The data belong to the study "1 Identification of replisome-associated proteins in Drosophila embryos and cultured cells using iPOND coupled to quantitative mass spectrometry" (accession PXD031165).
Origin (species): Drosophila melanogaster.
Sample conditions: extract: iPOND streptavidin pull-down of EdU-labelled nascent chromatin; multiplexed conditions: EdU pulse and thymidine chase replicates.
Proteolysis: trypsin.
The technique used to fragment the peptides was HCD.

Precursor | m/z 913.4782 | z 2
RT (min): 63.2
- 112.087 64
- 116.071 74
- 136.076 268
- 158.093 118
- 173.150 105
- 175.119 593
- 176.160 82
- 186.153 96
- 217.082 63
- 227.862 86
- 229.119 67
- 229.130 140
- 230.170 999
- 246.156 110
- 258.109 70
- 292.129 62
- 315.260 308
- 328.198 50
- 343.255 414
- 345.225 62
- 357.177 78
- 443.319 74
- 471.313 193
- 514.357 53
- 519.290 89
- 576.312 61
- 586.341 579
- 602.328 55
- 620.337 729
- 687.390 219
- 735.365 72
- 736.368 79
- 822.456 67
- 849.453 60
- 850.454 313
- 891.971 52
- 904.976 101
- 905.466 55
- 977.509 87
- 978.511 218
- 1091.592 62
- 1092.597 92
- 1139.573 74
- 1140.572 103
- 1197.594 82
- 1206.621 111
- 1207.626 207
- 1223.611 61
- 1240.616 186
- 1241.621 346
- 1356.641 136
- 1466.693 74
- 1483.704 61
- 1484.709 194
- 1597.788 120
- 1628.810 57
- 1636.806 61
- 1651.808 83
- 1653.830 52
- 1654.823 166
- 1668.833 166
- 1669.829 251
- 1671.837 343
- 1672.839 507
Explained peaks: 112.09 Imm-R-NH3, 136.08 Imm-Y, 158.09 y1-NH3, 175.12 y1, 217.08 internal DT, 229.12 internal LD, 229.13 y2-NH3, 230.17 intact tag, 246.16 y2, 292.13 internal YQ, 315.26 a1, 328.20 y3-NH3, 343.26 b1, 345.23 y3, 357.18 internal QLD, 443.32 a2, 471.31 b2, 519.29 y5, 586.34 b3, 602.33 y6-H2O, 620.34 y6, 687.39 b4, 735.37 y7, 822.46 a5, 850.45 b5, 978.51 b6, 1091.59 b7, 1139.57 y10, 1140.57 y10 iso1, 1206.62 b8, 1240.62 y11, 1483.70 y13
Peptide matches:
1. (tmt)-LQDTYQLDTSSVAR | confident, 99%
Modified residues: a TMT 6/10/11-plex tag on the N-terminus | Chemical formula: C75[13C]4H129N20[15N]O28 | Monoisotopic mass: 1824.9420 Da | Intensity explained: 62% | Bonds covered: 12 of 13 | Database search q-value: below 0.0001 | Neutral mass: 1824.942 Da